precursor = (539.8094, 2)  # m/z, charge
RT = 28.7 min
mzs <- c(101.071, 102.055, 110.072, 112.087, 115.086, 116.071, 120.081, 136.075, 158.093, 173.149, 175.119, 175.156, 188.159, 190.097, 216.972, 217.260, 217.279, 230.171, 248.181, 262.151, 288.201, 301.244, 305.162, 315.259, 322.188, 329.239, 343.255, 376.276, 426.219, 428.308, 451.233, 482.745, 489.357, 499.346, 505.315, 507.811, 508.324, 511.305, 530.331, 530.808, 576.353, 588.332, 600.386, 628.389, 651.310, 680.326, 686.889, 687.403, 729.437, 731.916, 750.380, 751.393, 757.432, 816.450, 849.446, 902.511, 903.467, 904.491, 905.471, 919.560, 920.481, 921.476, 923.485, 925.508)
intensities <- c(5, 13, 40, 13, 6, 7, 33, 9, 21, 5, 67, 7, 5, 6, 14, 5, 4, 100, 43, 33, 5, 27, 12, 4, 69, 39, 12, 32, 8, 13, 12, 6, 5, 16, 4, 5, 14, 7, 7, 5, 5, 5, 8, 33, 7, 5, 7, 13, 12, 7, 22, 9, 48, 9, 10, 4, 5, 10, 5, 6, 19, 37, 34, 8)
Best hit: (tmt)-VVAEEFR
Probability: 99%
PTMs: a TMT 6/10/11-plex tag on the N-terminus
Formula: C46[13C]4H80N11[15N]O14
Monoisotopic mass: 1077.6021 Da
Intensity explained: 53%
Cleavages seen: 6 of 6
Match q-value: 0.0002
Taxon: Rattus norvegicus
Neutral mass: 1077.604 Da
Labelled peaks:
  102.055 imm(E)
  112.087 imm(R-NH3)
  120.081 imm(F)
  158.093 y1-NH3
  175.119 y1
  230.171 cleaved tag
  301.244 a1
  305.162 y2-NH3
  322.188 y2
  329.239 b1
  428.308 b2
  451.233 y3
  499.346 b3
  530.808 p-H2O++
  628.389 b4
  651.310 y5
  729.437 a5
  750.380 y6
  757.432 b5

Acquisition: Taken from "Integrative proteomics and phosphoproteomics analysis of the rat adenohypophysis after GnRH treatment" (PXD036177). The sample was taken from Rattus norvegicus. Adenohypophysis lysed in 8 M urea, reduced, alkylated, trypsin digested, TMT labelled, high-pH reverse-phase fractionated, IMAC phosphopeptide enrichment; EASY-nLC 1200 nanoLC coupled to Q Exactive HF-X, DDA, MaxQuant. Experimental condition: material: adenohypophysis; multiplexed conditions: negative control and GnRH (gonadorelin) treated. Digestion protease: trypsin. The technique used to fragment the peptides was HCD.